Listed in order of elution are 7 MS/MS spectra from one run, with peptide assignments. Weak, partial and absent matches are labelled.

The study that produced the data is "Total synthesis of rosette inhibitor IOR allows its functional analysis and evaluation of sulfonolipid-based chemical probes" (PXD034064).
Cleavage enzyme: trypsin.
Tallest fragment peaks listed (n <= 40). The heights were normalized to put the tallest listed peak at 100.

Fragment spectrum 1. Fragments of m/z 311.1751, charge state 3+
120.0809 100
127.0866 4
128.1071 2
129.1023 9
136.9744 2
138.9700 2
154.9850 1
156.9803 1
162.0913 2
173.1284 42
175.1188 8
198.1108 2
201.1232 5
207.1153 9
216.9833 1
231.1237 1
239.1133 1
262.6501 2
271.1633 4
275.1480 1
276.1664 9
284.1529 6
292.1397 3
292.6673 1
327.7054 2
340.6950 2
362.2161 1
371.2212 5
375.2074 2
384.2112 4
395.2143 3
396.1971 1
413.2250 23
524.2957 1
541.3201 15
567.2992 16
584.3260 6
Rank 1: no confident match
Observed mass: 930.503 Da

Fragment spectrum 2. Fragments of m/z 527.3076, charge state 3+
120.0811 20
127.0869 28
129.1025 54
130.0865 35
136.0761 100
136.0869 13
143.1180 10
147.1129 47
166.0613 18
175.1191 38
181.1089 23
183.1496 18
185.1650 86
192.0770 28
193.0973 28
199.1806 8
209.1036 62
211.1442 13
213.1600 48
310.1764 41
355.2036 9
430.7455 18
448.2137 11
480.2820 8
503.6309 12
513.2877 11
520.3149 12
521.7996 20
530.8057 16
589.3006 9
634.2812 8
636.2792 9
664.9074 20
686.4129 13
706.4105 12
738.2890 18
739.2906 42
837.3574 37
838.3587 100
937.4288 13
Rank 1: AHVRPQK[Carbamyl]VTPLYK (85%)
Error: +1.0 ppm; Source protein: Nicotinate phosphoribosyltransferase (PTSG_10034, F2UPB4); Observed mass: 1578.901 Da
Assigned peaks:
mz,ion
129.10,y1-H2O+
130.09,y1-NH3+
136.08,immonium Y
147.11,y1+
181.11,a2+
209.10,b2+
310.18,y2+
430.75,b7++
480.28,b8++
503.63,y12+++
520.31,y4+
521.80,b9-H2O++
530.81,b9++
686.41,y11++

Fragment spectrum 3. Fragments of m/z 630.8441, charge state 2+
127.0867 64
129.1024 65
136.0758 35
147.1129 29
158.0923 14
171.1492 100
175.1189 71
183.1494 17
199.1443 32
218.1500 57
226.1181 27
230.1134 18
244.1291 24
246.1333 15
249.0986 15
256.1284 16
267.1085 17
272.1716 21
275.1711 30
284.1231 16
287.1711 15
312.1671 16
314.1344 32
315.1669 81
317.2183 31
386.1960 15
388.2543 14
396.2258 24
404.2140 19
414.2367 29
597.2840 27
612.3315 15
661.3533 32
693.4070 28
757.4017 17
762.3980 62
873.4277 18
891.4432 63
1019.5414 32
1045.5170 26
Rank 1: VVK[Carbamyl]ETGSIEGAK (85%)
Error: +1.2 ppm; Source protein: WD repeat-containing protein 19 (PTSG_12128, F2U6M0); Observed mass: 1259.674 Da
Assigned peaks:
mz,ion
129.10,y1-H2O+
147.11,y1+
171.15,a2+
199.14,b2+
218.15,y2+
275.17,y3+
404.21,y4+
661.35,y7+
762.40,y8+
873.43,y9-H2O+
891.44,y9+
1045.52,y10-NH3+

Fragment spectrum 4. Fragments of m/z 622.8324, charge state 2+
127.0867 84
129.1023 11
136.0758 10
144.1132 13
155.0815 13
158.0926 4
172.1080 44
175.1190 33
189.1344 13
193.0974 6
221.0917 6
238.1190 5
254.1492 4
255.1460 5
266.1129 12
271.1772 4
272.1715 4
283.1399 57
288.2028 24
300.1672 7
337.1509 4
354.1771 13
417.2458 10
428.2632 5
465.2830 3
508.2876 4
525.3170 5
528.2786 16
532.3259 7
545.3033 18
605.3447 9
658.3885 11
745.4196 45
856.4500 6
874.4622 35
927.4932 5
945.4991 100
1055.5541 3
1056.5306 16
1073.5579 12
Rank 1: [Carbamyl]-KQAESIQELR (55%); alternatively K[Carbamyl]QAESIQELR (30%)
These differ only in where the modification sits.
Source protein: Coiled-coil domain-containing protein 22 homolog (PTSG_03231, F2U4L3); Observed mass: 1243.650 Da
Assigned peaks (top candidate):
mz,ion
144.11,a1+
158.09,y1-NH3+
172.11,b1+
175.12,y1+
271.18,y2-NH3+
272.17,a2+
283.14,b2-NH3+
288.20,y2+
300.17,b2+
354.18,b3-NH3+
417.25,y3+
528.28,y4-NH3+
545.30,y4+
658.39,y5+
745.42,y6+
856.45,y7-H2O+
874.46,y7+
927.49,y8-H2O+
945.50,y8+
1055.55,y9-H2O+
1056.53,y9-NH3+
1073.56,y9+

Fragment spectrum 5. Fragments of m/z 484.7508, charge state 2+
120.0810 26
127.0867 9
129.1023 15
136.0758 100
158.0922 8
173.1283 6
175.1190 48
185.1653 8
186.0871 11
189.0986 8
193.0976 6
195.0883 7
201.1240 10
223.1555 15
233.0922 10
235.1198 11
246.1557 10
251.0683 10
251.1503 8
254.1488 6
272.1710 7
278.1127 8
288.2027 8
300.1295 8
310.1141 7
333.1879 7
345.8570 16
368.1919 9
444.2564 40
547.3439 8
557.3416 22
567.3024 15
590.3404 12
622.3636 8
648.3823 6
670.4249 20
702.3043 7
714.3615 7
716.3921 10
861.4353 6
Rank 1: YNTPK[Carbamyl]FR (50%); alternatively [Carbamyl]-YNTPKFR (35%)
These differ only in where the modification sits.
Source protein: Ribosomal protein L5 (PTSG_07253, F2UEH8); Observed mass: 967.487 Da
Assigned peaks (top candidate):
mz,ion
120.08,immonium F
136.08,immonium Y
158.09,y1-NH3+
175.12,y1+
278.11,b2+
590.34,y4+

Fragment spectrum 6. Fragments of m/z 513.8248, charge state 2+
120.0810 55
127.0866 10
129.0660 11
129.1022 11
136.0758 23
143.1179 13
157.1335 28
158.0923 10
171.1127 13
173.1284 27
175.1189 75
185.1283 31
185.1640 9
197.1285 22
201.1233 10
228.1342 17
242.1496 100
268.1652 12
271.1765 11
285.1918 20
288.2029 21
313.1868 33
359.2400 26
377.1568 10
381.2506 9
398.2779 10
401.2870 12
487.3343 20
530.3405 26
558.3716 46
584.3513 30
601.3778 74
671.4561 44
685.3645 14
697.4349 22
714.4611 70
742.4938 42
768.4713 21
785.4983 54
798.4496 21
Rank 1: AGLALAK[Carbamyl]ALR (90%)
Error: +0.5 ppm; Source protein: Uncharacterized protein (PTSG_11683, F2TYA5); Observed mass: 1025.635 Da
Assigned peaks:
mz,ion
129.07,b2+
143.12,int. GL-CO
157.13,int. LA-CO
158.09,y1-NH3+
171.11,int. GL
175.12,y1+
185.13,int. LA
242.15,b3+
271.18,y2-NH3+
285.19,a4+
288.20,y2+
313.19,b4+
359.24,y3+
530.34,y4+
584.35,y5-NH3+
601.38,y5+
697.43,y6-NH3+
714.46,y6+
768.47,y7-NH3+
785.50,y7+

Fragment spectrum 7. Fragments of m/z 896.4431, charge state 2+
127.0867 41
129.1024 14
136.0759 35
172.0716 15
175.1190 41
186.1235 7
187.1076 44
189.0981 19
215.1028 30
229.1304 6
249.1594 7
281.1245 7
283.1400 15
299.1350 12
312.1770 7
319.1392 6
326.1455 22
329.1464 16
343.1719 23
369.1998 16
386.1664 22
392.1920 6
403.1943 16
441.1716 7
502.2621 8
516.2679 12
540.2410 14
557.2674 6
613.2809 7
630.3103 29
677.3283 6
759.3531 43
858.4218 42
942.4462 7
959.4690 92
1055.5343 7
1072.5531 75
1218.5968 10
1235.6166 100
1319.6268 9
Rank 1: DVNGK[Carbamyl]YLTVENFGHR (90%)
Error: +0.9 ppm; Source protein: Fascin (PTSG_05707, F2UAZ6); Observed mass: 1790.872 Da
Assigned peaks:
mz,ion
136.08,immonium Y
172.07,int. NG
175.12,y1+
187.11,a2+
215.10,b2+
229.13,int. GK[Carbamyl]
312.18,y2+
319.14,int. NFG
329.15,b3+
343.17,int. NGK[Carbamyl]
369.20,y3+
386.17,b4+
392.19,int. GK[Carbamyl]Y
516.27,y4+
540.24,b5-NH3+
557.27,b5+
613.28,y5-NH3+
630.31,y5+
759.35,y6+
858.42,y7+
942.45,y8-NH3+
959.47,y8+
1055.53,y9-NH3+
1072.55,y9+
1218.60,y10-NH3+
1235.62,y10+